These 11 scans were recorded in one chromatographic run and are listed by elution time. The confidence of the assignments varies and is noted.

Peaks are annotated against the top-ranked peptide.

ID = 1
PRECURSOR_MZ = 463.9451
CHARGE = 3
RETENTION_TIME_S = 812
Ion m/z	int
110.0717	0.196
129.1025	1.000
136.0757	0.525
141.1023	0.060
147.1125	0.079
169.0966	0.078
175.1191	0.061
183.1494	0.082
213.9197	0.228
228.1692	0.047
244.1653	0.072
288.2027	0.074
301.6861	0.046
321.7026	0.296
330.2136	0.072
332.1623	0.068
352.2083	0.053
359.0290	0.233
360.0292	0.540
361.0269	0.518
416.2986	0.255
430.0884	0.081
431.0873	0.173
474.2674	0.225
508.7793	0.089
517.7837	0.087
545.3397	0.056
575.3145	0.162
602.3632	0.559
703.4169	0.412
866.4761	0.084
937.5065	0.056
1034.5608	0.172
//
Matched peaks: -
Peptide matches: not identified

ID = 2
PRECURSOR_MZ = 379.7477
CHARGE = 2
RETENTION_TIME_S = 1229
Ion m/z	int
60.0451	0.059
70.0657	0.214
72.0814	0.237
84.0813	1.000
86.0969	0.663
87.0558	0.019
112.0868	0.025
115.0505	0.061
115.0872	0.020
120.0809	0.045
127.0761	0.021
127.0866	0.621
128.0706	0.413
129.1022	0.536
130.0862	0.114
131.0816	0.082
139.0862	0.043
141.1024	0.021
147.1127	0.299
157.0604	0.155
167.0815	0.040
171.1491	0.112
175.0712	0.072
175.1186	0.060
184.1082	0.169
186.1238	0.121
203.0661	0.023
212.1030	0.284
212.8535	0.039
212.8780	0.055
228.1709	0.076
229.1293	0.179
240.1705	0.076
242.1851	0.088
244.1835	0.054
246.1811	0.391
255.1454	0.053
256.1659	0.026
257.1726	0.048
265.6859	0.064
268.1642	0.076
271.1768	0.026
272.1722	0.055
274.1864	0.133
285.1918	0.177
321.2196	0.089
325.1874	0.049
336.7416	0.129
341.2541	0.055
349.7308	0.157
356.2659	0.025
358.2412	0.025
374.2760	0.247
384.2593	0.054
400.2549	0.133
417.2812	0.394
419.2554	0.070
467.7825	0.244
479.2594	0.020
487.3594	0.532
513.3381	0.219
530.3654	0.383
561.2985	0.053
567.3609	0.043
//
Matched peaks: -
Peptide matches: no confident match

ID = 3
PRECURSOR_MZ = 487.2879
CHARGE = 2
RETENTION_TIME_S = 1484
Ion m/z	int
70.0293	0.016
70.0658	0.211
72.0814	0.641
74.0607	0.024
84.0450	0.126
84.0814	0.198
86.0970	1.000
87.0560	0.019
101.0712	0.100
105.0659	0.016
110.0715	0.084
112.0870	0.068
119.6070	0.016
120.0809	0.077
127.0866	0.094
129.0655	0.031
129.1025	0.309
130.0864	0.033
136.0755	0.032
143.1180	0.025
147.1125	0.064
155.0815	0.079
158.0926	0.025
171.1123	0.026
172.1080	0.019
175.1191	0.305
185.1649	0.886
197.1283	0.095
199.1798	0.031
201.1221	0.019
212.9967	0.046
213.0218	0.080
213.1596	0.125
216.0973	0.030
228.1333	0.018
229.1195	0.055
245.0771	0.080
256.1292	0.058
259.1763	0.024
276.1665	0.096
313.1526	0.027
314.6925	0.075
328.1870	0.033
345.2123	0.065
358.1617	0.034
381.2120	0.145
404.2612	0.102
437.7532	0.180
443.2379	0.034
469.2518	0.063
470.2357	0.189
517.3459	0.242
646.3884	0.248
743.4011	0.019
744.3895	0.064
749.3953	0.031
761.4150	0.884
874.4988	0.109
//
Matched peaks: -
Peptide matches: unknown

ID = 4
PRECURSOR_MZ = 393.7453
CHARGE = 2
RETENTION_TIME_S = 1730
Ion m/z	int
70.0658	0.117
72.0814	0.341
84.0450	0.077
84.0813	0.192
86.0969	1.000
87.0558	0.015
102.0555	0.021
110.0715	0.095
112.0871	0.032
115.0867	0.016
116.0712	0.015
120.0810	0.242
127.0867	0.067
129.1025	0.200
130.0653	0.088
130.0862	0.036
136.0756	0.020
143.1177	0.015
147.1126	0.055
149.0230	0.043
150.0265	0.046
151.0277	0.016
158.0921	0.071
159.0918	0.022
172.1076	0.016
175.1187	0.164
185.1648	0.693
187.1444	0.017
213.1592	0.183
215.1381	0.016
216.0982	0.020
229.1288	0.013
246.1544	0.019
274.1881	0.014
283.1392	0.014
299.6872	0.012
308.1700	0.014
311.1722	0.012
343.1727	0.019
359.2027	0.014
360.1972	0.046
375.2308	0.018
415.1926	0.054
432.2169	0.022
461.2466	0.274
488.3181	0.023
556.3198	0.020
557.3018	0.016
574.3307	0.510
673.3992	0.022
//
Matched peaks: -
Peptide matches: unassigned

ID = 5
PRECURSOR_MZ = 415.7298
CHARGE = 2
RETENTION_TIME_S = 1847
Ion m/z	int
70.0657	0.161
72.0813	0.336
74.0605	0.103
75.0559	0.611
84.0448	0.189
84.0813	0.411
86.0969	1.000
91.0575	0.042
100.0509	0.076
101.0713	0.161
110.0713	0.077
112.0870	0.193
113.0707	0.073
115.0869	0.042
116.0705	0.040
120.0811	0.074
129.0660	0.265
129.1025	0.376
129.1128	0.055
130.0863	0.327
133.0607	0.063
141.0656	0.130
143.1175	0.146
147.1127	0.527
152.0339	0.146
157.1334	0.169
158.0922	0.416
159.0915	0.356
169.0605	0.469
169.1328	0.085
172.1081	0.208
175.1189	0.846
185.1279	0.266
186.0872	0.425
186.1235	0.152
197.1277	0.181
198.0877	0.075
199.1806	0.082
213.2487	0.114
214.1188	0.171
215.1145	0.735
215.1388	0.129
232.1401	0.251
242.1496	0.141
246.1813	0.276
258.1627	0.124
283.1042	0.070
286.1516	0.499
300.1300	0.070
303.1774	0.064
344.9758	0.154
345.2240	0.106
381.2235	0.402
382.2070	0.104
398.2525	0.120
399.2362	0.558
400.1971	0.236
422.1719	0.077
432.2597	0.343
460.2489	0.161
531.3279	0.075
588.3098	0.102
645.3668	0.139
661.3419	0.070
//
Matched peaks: [(147.1127, "y1 +K"), (246.1813, "y2 +V"), (432.2597, "y3 +W"), (531.3279, "y4 +V"), (645.3668, "y5 +N"), (186.0872, "b2 +GQ"), (300.1300, "b3 +N"), (129.1025, "y1-H2O"), (130.0863, "y1-NH3"), (169.0605, "b2-NH3"), (283.1042, "b3-NH3"), (158.0922, "a2"), (400.1971, "int(NVW)"), (72.0813, "imm(V)"), (84.0448, "imm(Q-NH3)"), (84.0813, "imm(K-NH3)"), (101.0713, "imm(Q)"), (159.0915, "imm(W)")]
Peptide matches: {"GQNVWVK": "favoured"}

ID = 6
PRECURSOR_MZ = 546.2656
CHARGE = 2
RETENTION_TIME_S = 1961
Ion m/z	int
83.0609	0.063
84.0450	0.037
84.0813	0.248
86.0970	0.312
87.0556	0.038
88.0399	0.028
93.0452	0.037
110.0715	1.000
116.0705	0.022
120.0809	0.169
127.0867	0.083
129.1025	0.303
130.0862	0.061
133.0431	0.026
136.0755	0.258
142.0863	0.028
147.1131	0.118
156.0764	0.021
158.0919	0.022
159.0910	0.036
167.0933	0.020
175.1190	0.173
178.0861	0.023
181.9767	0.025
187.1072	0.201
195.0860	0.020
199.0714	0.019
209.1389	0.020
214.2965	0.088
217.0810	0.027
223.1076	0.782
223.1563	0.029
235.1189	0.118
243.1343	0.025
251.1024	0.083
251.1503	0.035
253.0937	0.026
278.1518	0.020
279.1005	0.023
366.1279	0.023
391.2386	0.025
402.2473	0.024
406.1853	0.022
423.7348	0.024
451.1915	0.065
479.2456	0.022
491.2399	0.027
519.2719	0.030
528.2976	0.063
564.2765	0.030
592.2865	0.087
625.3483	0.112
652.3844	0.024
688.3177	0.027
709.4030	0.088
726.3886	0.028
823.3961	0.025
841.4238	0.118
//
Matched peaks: -
Peptide matches: no reliable match

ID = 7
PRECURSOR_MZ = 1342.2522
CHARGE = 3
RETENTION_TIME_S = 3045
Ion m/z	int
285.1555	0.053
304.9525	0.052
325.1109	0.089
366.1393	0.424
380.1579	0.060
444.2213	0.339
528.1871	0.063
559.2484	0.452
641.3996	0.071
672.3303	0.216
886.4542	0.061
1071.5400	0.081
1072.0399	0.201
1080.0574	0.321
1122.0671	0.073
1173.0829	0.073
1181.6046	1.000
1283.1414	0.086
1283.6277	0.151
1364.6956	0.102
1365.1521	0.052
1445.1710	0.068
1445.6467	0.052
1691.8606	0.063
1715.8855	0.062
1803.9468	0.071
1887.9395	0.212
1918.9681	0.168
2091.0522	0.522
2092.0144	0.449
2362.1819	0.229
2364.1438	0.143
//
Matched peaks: -
Peptide matches: none found

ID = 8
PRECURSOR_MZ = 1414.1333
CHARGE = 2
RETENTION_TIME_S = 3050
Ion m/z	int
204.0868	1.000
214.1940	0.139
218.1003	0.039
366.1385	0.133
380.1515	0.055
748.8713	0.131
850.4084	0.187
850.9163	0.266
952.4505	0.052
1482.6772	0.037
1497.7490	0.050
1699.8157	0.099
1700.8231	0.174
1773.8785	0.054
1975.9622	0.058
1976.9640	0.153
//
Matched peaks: -
Peptide matches: unassigned

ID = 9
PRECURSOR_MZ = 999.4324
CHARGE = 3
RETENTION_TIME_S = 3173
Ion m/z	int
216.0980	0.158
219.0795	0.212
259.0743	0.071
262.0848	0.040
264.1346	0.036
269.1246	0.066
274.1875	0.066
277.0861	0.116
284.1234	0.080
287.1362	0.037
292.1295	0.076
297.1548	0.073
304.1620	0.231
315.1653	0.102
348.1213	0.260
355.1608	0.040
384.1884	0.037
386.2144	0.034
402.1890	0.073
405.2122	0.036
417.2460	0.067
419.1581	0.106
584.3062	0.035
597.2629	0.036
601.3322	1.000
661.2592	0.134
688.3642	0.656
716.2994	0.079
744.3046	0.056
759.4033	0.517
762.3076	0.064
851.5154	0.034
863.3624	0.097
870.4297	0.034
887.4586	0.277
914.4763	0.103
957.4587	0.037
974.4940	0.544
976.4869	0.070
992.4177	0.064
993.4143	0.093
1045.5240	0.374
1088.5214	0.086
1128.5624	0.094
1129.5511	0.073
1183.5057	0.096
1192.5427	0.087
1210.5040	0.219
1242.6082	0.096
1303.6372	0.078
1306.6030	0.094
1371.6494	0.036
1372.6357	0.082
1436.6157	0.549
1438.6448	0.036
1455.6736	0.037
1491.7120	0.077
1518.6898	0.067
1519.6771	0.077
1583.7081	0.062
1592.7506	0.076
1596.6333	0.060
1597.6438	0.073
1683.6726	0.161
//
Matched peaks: -
Peptide matches: none found

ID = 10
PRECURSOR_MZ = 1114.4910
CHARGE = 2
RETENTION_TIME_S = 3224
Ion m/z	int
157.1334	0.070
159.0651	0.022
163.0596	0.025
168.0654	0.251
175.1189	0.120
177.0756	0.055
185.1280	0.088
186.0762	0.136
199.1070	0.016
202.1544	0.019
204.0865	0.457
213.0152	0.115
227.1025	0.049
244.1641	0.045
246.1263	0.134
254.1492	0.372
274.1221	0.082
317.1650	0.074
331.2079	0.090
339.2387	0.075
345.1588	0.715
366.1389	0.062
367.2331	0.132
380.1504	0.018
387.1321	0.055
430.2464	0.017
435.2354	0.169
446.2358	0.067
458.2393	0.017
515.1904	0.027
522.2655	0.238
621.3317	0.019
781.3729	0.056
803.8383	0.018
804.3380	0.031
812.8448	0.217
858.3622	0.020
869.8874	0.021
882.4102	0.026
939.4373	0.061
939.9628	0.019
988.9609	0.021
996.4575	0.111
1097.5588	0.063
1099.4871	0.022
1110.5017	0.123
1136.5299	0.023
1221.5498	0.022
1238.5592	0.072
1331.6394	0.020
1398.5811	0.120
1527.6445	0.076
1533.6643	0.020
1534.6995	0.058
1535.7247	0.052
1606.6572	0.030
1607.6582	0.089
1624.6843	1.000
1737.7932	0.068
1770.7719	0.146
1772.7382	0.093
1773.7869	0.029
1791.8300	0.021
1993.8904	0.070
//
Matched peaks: -
Peptide matches: unidentified

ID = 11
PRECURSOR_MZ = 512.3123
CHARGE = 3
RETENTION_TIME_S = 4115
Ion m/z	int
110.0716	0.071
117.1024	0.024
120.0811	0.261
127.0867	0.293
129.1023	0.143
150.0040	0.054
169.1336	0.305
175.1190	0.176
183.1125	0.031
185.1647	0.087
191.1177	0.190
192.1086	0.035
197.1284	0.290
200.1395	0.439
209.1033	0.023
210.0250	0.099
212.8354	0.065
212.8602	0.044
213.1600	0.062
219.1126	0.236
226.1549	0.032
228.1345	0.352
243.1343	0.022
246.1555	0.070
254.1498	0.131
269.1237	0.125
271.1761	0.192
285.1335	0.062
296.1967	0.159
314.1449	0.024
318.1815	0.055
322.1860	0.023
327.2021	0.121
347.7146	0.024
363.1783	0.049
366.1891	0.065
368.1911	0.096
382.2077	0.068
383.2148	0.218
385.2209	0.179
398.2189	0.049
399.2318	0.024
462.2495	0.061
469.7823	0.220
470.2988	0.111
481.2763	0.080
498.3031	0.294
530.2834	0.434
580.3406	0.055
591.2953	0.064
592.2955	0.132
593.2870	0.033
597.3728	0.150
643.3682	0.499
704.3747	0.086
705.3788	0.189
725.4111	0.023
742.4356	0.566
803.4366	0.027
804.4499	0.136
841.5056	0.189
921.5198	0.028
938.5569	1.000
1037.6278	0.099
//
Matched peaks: -
Peptide matches: no reliable match
Several fragments fit a peptide of similar m/z: AFVLEVMGR (2+), giving y1 175.1190, b2 219.1126, b3 318.1815, y3 363.1783, y4 462.2495, y5 591.2953, y6 704.3747

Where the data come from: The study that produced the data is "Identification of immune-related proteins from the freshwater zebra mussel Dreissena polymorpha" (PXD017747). Taxon: Dreissena polymorpha. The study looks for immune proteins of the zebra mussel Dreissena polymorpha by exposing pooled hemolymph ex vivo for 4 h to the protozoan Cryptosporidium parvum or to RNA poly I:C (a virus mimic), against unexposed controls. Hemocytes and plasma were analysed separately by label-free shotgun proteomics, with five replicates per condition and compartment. Proteins were proteolysed with trypsin. Measured on Q Exactive HF.